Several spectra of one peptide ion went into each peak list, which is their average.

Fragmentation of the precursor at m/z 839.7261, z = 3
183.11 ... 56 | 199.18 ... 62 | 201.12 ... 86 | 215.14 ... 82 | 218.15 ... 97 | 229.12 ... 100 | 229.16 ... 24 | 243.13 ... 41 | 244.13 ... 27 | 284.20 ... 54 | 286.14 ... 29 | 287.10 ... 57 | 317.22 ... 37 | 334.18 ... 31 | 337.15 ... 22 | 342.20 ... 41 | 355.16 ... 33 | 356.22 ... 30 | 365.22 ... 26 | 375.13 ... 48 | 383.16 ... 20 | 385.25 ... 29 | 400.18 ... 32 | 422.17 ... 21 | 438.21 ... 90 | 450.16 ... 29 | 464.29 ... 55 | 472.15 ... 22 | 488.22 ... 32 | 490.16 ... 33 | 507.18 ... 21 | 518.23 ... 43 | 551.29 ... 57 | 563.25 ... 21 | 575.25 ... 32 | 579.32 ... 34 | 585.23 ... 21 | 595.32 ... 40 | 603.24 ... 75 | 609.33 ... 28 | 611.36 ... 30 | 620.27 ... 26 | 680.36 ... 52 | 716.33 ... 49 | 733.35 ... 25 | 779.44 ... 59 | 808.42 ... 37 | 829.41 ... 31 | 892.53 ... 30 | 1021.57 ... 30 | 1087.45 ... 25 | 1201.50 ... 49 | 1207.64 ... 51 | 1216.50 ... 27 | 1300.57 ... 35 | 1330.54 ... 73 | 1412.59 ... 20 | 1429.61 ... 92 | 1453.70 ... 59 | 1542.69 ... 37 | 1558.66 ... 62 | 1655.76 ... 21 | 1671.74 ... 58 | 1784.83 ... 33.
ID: IDGNYGIILEVNC[Glutathione]QTDFVAK
P(correct): 99%
Other possibilities: n/a
Modified residues: glutathionylation on C13 | Chemical formula: C108H169N27O38S2 | Matched intensity: 56% | Backbone bonds with an ion: 17 of 19 | Order not fixed by the main ion series: I1-D2, A19-K20
Explained peaks: 229.12 -> b2 | 218.15 -> y2 | 1429.61 -> y10 | 201.12 -> a2 | 215.14 -> int LE-CO | 603.24 -> b6-NH3 | 1330.54 -> y9 | 1558.66 -> y11 | 1671.74 -> y12 | 287.10 -> int DGN | 464.29 -> y4 | 284.20 -> int GII | 680.36 -> y6 | 716.33 -> b7-NH3 | 243.13 -> int LE | 342.20 -> int LEV | 317.22 -> y3 | 808.42 -> y7 | 579.32 -> y5 | 1784.83 -> y13 | 400.18 -> b4 | 334.18 -> int YGI | 829.41 -> b8-NH3 | 356.22 -> int ILE | 286.14 -> b3 | 450.16 -> int DGNY | 1216.50 -> y8 | 620.27 -> b6 | 733.35 -> b7 | 563.25 -> b5 | 383.16 -> b4-NH3 | 1412.59 -> y10-NH3

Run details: The sample originates from Escherichia coli. Note that fragmentation was by HCD.